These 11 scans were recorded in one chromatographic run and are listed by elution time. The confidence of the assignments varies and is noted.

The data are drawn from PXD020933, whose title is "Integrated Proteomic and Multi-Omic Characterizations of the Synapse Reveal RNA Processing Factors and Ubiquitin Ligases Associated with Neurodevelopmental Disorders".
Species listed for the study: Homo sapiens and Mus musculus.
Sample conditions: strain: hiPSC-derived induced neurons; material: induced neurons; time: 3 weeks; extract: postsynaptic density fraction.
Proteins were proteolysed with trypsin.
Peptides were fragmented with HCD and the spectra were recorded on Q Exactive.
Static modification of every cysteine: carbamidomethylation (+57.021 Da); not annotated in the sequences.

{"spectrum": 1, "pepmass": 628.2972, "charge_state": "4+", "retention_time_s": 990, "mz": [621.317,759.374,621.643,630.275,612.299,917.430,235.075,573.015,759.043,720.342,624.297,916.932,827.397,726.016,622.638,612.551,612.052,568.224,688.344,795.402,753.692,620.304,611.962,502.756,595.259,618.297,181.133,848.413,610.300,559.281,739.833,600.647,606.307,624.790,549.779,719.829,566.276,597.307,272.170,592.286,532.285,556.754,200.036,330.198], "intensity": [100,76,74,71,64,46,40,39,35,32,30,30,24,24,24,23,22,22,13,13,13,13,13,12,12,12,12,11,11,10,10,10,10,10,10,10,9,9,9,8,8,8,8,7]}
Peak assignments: nothing assigned
Hits: unidentified

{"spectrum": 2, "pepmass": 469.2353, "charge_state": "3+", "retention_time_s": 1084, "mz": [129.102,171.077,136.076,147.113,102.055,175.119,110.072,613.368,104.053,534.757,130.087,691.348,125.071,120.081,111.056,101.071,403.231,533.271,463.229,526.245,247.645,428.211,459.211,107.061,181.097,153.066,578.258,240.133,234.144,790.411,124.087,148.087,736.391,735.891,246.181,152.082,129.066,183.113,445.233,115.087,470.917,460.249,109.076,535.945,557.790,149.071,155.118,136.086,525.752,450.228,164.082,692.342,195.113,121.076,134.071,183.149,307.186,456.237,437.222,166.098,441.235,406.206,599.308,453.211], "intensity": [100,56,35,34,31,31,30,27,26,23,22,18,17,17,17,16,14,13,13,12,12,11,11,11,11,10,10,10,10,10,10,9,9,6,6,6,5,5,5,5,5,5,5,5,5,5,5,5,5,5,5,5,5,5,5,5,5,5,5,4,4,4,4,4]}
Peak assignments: nothing assigned
Hits: no reliable match

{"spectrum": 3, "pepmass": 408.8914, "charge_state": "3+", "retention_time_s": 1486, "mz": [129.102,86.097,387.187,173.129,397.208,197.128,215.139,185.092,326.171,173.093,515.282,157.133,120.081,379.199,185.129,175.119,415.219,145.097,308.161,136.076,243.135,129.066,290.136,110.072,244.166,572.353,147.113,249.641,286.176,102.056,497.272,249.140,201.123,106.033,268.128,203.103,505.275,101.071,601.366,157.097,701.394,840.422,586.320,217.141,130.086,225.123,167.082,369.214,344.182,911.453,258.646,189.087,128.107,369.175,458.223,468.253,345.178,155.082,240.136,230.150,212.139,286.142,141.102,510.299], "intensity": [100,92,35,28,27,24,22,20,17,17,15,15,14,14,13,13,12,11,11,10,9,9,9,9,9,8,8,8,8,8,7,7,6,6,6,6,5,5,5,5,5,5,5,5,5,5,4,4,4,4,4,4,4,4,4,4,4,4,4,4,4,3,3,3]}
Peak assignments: nothing assigned
Hits: no peptide assigned

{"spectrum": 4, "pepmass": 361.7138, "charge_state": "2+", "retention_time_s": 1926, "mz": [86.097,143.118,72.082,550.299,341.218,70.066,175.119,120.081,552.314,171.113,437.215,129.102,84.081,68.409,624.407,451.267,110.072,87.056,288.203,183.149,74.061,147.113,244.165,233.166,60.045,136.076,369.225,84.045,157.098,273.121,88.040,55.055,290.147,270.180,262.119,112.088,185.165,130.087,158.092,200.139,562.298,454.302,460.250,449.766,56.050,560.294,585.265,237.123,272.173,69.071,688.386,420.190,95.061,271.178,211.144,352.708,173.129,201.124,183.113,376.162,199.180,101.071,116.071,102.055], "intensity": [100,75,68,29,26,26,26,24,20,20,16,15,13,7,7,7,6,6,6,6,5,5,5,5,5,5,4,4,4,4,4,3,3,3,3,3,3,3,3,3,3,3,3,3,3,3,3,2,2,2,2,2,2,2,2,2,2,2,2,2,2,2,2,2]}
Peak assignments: nothing assigned
Hits: no peptide assigned

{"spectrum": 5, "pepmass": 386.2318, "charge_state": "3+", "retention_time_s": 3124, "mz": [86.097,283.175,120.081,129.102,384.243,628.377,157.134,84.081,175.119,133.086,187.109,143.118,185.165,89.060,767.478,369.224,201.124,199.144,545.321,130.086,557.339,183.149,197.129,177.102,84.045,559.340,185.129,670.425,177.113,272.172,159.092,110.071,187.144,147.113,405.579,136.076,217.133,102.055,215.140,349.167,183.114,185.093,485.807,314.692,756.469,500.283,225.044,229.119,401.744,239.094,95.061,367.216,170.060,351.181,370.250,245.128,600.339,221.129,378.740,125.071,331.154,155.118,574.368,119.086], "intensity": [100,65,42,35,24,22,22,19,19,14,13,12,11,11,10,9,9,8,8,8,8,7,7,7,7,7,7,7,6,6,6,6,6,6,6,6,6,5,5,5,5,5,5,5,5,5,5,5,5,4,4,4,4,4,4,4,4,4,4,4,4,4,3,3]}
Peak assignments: nothing assigned
Hits: unidentified

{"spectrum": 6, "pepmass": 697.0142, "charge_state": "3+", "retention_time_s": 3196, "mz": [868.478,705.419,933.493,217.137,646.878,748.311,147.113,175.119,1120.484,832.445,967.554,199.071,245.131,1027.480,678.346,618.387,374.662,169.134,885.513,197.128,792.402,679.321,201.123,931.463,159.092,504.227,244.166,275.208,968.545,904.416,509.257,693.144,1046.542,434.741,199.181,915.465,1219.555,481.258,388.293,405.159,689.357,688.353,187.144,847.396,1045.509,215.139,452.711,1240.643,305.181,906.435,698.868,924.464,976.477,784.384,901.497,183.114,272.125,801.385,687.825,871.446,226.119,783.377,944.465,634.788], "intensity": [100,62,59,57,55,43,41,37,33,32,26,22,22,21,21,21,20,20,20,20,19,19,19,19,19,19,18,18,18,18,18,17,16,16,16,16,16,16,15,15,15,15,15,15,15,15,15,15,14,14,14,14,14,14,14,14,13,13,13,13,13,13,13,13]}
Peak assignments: nothing assigned
Hits: no reliable match
Several fragments fit a peptide of similar m/z: VPFCPM(ox)VGSEVYSTEIKK (3+), giving y1 (147.113) | b2 (197.128) | y2 (275.208) | y3 (388.293) | b4 (504.227) | y5 (618.387) | y6 (705.419) | b6 (748.311) | y7 (868.478) | b10 (1120.484) | b11 (1219.555) | y11 (1240.643)

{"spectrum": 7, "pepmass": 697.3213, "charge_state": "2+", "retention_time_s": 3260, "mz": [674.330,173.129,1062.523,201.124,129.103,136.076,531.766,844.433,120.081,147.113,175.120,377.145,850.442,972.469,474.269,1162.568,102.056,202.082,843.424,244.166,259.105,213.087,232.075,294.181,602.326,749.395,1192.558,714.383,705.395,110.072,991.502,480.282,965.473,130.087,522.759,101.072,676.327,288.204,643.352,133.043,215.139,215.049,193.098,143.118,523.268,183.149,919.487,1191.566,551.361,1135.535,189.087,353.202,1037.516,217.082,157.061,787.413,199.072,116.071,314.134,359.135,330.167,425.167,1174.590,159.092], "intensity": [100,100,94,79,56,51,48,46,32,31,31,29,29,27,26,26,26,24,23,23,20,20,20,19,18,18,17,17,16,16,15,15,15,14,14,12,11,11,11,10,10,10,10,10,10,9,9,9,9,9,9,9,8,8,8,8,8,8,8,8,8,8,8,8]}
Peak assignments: y1 +K (147.113) | y2 +F (294.181) | y4 +SV (480.282) | y5 +Y (643.352) | y6 +A (714.383) | y7 +E (843.424) | y8 +E (972.469) | y9 +Y (1135.535) | y10 +G (1192.558) | b2 +SN (202.082) | b3 +G (259.105) | y1-H2O (129.103) | y1-NH3 (130.087) | E immonium (102.056) | F immonium (120.081) | Y immonium (136.076)
Hits:
  SNGYEEAYSVFK | 0.99
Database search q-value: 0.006; Residues the ladder does not order: S1-N2, S9-V10

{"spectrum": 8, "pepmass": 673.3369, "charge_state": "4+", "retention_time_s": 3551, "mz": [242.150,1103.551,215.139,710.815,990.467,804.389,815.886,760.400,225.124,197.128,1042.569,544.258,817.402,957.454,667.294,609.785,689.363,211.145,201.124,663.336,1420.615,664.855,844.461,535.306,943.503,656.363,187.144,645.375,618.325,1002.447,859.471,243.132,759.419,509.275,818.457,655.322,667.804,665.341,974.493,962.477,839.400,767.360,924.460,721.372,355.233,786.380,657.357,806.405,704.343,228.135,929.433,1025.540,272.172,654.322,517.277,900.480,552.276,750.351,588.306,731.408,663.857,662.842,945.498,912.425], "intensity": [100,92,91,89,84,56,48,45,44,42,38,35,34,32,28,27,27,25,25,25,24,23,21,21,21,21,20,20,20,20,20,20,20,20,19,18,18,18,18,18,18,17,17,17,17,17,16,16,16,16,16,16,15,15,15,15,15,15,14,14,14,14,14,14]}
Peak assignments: nothing assigned
Hits: none found

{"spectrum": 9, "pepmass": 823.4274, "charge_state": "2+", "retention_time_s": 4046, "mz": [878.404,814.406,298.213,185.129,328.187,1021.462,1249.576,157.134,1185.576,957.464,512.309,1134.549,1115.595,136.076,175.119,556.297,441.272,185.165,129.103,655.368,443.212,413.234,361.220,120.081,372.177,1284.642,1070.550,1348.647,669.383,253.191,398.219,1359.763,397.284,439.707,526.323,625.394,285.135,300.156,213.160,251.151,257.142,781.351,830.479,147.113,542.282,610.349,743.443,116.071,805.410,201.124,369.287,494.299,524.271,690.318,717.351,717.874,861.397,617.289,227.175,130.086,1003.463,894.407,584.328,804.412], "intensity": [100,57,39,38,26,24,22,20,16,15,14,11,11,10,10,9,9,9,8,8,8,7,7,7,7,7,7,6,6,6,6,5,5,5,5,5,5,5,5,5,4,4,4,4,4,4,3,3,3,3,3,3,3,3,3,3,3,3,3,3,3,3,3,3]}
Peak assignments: nothing assigned
Hits: none found

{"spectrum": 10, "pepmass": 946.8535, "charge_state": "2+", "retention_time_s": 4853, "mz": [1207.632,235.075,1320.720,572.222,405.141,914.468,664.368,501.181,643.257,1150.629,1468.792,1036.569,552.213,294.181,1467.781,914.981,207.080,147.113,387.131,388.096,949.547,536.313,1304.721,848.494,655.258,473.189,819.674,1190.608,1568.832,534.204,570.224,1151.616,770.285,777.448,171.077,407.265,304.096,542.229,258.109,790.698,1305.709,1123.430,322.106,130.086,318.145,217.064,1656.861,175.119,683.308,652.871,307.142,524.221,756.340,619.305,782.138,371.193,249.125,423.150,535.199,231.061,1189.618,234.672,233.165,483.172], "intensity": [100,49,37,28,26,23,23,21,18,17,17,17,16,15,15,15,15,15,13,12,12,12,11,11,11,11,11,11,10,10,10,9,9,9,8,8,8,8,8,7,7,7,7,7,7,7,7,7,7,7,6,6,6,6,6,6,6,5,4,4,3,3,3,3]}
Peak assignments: nothing assigned
Hits: not identified
Several fragments fit a peptide of similar m/z: M(ox)SSTFIGNSTAIQELFK (2+), giving y1 (147.113) | b2 (235.075) | y2 (294.181) | b3 (322.106) | y3 (407.265) | b5 (570.224) | y5 (664.368) | b6 (683.308) | y6 (777.448) | y9 (1036.569) | y11 (1207.632) | y12 (1320.720) | y13 (1467.781) | y14 (1568.832)

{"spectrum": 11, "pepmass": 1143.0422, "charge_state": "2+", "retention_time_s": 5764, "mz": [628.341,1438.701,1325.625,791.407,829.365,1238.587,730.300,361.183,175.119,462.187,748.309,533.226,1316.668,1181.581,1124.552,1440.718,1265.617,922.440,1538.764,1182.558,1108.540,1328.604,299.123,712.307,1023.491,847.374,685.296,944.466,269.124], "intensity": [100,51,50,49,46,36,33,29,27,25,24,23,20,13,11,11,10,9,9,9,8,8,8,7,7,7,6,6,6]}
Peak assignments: nothing assigned
Hits: no confident match